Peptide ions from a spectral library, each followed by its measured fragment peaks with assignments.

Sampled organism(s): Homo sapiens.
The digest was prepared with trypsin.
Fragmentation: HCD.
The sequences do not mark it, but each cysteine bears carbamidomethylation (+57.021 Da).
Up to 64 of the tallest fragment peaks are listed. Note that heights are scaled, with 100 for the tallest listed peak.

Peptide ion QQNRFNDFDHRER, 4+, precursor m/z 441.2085
{101.071, 4}(a1) {102.055, 6}(Imm-E) {110.071, 10}(Imm-H) {112.087, 6}(Imm-R-NH3)
{120.081, 26}(Imm-F) {128.082, 2} {129.066, 8} {129.102, 11}
{130.050, 2} {130.086, 6} {137.116, 2} {147.112, 10}
{175.119, 11}(y1) {177.033, 4} {181.097, 9} {198.485, 4}
{209.092, 12} {211.119, 2} {212.103, 3} {240.097, 6}(b2-NH3)
{282.138, 3} {290.159, 4}(y4-H2O++) {290.650, 10}(y4-NH3++) {294.168, 3}(internal-HR)
{299.164, 100}(y4++) {303.213, 8} {304.161, 3}(y2) {328.198, 4}
{337.114, 2} {338.135, 3} {355.161, 3} {361.245, 2}
{416.297, 8} {421.206, 2}(y6-H2O++) {423.209, 2}(internal-HRE) {430.211, 12}(y6++)
{432.719, 3} {436.707, 3}(precursor-H2O++++) {443.202, 8}(b7-H2O++) {443.236, 3}(y3-NH3)
{466.194, 3} {487.726, 4}(y7++) {493.217, 3} {497.230, 2}
{502.572, 5}(y11+++) {510.239, 8}(b4-NH3) {527.332, 3} {527.727, 2}
{544.355, 7} {544.747, 4}(y8++) {550.232, 3} {565.737, 4}
{574.249, 13}(b9-H2O++) {577.338, 4} {606.291, 4} {638.363, 3}
{647.288, 3} {655.387, 3} {656.376, 2} {673.400, 7}
{735.375, 3} {753.357, 12}(y11++) {886.376, 5}(b7-NH3) {909.385, 4}
Assignment confidence: 99%

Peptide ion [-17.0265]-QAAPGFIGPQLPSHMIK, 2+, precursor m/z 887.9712
{129.102, 5}(y1-H2O) {130.087, 4}(y1-NH3) {136.076, 5} {147.113, 6}(y1)
{155.081, 8}(a2) {172.108, 3} {226.119, 4}(a3) {260.197, 5}(y2)
{274.155, 28} {283.141, 2}(internal-GPQ) {302.150, 20}(internal-PGF) {345.190, 2}
{351.165, 6}(b4) {380.193, 9}(a5) {387.239, 16} {391.237, 5}(y3)
{396.225, 4}(internal-IGPQ) {408.188, 47}(b5) {415.233, 9}(internal-PGFI) {444.259, 5}
{453.193, 5}(internal-PSHM) {472.255, 11}(internal-PGFIG) {525.792, 3}(y9++) {527.262, 24}(a6)
{528.275, 6} {554.306, 5}(y10++) {555.255, 29}(b6) {566.278, 8}(internal-PSHMI)
{610.847, 4}(y11++) {615.328, 3}(y5) {668.339, 5}(b7) {674.368, 3}
{679.360, 3} {684.380, 2}(y12++) {697.371, 4} {712.381, 52}(y6)
{717.369, 4} {761.416, 22}(y14++) {782.457, 3} {795.142, 2}
{796.933, 4}(y15++) {800.529, 2} {810.454, 7} {825.467, 10}(y7)
{848.404, 6} {849.418, 3} {872.964, 3} {879.464, 3}(precursor-NH3++)
{904.474, 4} {936.500, 5}(y8-NH3) {961.492, 13} {1050.577, 37}(y9)
{1078.605, 3} {1089.593, 4}(y10-H2O) {1091.577, 2} {1103.584, 2}
{1104.582, 3} {1107.598, 100}(y10) {1163.730, 2} {1202.651, 3}
{1220.684, 34}(y11) {1367.740, 4}(y12) {1424.791, 5} {1425.760, 2}
Assignment confidence: 99%

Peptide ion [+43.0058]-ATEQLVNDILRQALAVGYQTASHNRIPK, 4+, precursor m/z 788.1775
{216.098, 13}(b2) {231.098, 14}(internal-TE) {240.098, 14}(internal-EQ-H2O) {244.165, 29}(y2)
{258.109, 12}(internal-EQ) {284.124, 10} {327.129, 34}(b3-H2O) {341.146, 7}(internal-TEQ-H2O)
{345.140, 20}(b3) {359.156, 20}(internal-TEQ) {362.167, 7} {412.184, 8}
{430.194, 9} {455.187, 13}(b4-H2O) {473.198, 25}(b4) {586.283, 33}(b5)
{627.394, 9}(y5) {648.848, 8}(b11++) {649.837, 7} {657.852, 8}(y11++)
{670.705, 13}(y18+++) {685.353, 13}(b6) {686.359, 27}(y12++) {697.641, 9}
{697.889, 9} {708.402, 8}(y19+++) {735.896, 24}(y13++) {740.402, 13}
{746.094, 16}(y20+++) {748.403, 7}(b13++) {748.900, 8}(b13++ iso1) {755.663, 8}
{764.447, 10}(y6) {768.918, 7} {771.412, 38}(y14++) {773.172, 12}
{784.434, 9}(y21+++) {811.444, 7} {816.780, 8} {822.452, 53}(y22+++)
{827.955, 40}(y15++) {839.475, 7} {849.802, 15} {851.485, 19}(y7)
{855.474, 100}(y23+++) {863.476, 11}(y16++) {887.496, 10} {888.152, 9}
{893.169, 72}(y24+++) {922.521, 15}(y8) {927.502, 9}(y17++) {929.866, 7}
{930.184, 26} {935.860, 63}(y25+++) {937.173, 11} {967.525, 11}
{972.870, 9} {978.875, 28}(y26+++) {1012.555, 16}(y27+++) {1023.572, 30}(y9)
{1151.632, 15}(y10) {1161.627, 9} {1282.188, 6} {1371.715, 16}(y12)
Assignment confidence: 99%